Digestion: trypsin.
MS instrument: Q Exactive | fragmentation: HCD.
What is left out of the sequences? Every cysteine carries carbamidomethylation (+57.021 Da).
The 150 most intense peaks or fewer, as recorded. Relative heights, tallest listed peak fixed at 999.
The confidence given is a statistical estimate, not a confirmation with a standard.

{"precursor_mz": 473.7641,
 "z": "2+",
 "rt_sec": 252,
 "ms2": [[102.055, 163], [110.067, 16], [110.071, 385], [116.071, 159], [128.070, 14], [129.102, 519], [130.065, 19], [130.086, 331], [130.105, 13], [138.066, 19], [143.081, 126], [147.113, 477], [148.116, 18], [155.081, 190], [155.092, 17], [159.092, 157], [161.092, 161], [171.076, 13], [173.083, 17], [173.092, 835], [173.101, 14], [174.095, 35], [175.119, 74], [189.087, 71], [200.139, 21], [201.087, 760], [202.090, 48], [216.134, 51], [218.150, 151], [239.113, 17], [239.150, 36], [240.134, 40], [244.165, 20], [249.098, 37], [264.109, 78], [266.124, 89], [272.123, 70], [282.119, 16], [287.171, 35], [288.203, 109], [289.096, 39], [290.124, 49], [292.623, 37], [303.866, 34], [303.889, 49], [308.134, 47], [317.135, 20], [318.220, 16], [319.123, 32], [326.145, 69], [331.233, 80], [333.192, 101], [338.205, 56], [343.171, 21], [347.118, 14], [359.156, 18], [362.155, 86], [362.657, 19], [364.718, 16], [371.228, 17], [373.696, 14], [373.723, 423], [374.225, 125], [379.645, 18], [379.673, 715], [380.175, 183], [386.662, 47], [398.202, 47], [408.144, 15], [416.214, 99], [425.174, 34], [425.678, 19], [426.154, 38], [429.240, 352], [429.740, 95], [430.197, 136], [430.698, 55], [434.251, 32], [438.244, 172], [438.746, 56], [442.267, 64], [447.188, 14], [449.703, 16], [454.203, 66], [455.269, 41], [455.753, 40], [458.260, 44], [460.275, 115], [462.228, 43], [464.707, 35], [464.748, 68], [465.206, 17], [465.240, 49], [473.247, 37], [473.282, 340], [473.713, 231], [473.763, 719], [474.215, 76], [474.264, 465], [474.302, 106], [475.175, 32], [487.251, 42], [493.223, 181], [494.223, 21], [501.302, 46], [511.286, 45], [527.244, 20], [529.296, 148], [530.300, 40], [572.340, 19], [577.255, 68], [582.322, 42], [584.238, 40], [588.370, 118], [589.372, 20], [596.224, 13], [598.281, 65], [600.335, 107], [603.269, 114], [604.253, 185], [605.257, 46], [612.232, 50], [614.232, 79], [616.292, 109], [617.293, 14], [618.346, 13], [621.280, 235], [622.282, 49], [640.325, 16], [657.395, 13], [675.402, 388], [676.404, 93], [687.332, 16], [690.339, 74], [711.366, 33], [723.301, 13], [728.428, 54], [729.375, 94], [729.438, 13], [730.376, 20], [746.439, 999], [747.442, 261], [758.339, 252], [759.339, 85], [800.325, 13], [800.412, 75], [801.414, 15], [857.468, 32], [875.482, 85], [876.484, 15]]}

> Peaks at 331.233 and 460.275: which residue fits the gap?
The spacing of 129.042 matches glutamate (E), whose residue mass is 129.043.

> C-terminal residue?
K, lysine.

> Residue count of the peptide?
9 residues in total.

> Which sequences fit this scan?
AEASKEIAK
Probability: 0.99

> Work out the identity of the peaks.
147.11 is y1, 218.15 is y2, 331.23 is y3, 460.28 is y4, 588.37 is y5, 675.40 is y6, 338.21 is y6(2+), 746.44 is y7, 373.72 is y7(2+), 875.48 is y8, 438.24 is y8(2+), 201.09 is b2, 272.12 is b3, 359.16 is b4, 487.25 is b5, 616.29 is b6, 729.38 is b7, 800.41 is b8, 129.10 is y1-H2O, 130.09 is y1-NH3, 200.14 is y2-H2O, 442.27 is y4-H2O, 657.40 is y6-H2O, 728.43 is y7-H2O, 364.72 is y7-H2O(2+), 857.47 is y8-H2O, 429.24 is y8-H2O(2+), 598.28 is b6-H2O, 711.37 is b7-H2O, 173.09 is a2, 473.76 is prec(2+), 216.13 is internal-SK, 287.17 is internal-ASK, 371.23 is internal-KEI, 416.21 is internal-EASK, 458.26 is internal-SKEI, 102.06 is imm(E), 130.11 is y1-H2O M+1, 148.12 is y1 M+1, 174.10 is a2 M+1, 202.09 is b2 M+1, 374.23 is y7(2+) M+1, 429.74 is y8-H2O(2+) M+1, 438.75 is y8(2+) M+1, 474.26 is prec(2+) M+1, 589.37 is y5 M+1, 617.29 is b6 M+1, 676.40 is y6 M+1, 729.44 is y7-H2O M+1, 730.38 is b7 M+1, 747.44 is y7 M+1, 801.41 is b8 M+1, 876.48 is y8 M+1
Probable co-eluting peptide: STHQCWK, charge 2, m/z 473.71; its peaks: 189.09 is b2, 326.15 is b3, 333.19 is y2, 454.20 is b4, 493.22 is y3, 614.23 is b5, 621.28 is y4, 758.34 is y5